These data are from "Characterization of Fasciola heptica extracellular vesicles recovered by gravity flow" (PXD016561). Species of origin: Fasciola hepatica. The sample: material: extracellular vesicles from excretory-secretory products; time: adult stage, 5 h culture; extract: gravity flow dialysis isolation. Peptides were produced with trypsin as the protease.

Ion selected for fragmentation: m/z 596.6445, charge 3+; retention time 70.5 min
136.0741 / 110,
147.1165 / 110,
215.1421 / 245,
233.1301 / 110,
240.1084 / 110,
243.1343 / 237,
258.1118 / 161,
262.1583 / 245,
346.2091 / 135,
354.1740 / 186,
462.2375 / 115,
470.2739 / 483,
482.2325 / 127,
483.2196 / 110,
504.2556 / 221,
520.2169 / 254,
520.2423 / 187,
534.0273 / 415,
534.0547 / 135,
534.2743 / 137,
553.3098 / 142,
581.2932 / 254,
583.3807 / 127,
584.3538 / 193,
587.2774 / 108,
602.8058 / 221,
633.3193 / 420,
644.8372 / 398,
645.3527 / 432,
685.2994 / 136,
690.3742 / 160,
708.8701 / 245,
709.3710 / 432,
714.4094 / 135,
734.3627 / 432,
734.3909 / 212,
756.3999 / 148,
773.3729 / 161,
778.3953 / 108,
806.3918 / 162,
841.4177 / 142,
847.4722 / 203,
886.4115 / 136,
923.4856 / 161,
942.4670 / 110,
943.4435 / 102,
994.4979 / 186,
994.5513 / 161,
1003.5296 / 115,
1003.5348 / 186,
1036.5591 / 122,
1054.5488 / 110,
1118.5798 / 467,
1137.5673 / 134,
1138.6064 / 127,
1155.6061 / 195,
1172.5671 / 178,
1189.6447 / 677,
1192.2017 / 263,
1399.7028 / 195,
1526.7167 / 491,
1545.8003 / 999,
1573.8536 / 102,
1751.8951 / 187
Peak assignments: 520.2423 [y4], 633.3193 [y5 +I], 734.3627 [y6 +T], 1003.5348 [y8 +RL], 1118.5798 [y9 +D], 644.8372 [y11(2+) +VA], 708.8701 [y12(2+) +Q], 1545.8003 [y13 +E], 243.1343 [b2 +EL], 1054.5488 [b9], 1155.6061 [b10 +T], 1399.7028 [y12-NH3], 482.2325 [b4-H2O], 581.2932 [b5-H2O], 462.2375 [b8-H2O(2+)], 1036.5591 [b9-H2O], 1137.5673 [b10-H2O], 690.3742 [b12-H2O(2+)], 215.1421 [a2]
Best match: ELEQVADRLTIEESR (99%)
Monoisotopic mass: 1786.9061 Da | Error: +3.1 ppm | Matched intensity: 37% | Bond coverage: 8 of 14 | Organism: Fasciola hepatica | Precursor neutral mass: 1786.912 Da | Order not fixed by the main ion series: E1-L2, V5-A6, R8-L9, E12-R15